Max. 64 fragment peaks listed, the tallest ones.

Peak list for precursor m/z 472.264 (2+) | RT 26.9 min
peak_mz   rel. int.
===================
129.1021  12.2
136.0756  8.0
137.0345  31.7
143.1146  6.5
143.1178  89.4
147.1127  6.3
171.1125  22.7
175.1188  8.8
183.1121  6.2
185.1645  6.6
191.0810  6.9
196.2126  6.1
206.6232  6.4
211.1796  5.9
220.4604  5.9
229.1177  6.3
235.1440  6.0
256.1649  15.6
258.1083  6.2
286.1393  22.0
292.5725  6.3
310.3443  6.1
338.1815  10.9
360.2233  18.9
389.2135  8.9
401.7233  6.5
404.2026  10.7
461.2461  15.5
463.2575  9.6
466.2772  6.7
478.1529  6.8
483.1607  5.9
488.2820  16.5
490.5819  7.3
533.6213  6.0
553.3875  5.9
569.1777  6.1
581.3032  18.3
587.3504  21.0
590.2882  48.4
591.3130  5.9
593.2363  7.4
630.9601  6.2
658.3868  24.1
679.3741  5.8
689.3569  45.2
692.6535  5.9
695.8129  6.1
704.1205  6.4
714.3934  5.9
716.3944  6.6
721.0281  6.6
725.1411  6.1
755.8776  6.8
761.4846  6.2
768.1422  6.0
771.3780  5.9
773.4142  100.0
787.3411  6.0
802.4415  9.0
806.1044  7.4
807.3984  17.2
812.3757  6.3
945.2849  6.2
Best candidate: AVDAVQGGVK
Estimated confidence: 99%
Modifications: none | Formula: C40H70N12O14 | Bonds covered: 6 of 9 | Measured neutral mass: 942.513 Da | Stretches of unproven order: A1-V2, G7-V9
What each peak is:
y1-H2O	129.10
a2	143.12
y1	147.11
b2	171.11
b3	286.14
y4	360.22
precursor-H2O 2+	463.26
y5	488.28
y6	587.35
y7	658.39
y8	773.41

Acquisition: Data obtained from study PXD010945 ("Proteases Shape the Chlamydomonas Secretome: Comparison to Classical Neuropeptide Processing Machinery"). The analysed material came from Chlamydomonas reinhardtii. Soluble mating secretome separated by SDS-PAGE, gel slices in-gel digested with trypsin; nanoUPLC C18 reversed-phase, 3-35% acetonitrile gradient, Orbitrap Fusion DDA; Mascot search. Recorded for this sample: material: soluble secretome of mating gametes; extract: SDS-PAGE gel slice, tryptic digest. The digest was prepared with trypsin. Measurements were performed with Orbitrap Fusion as the instrument.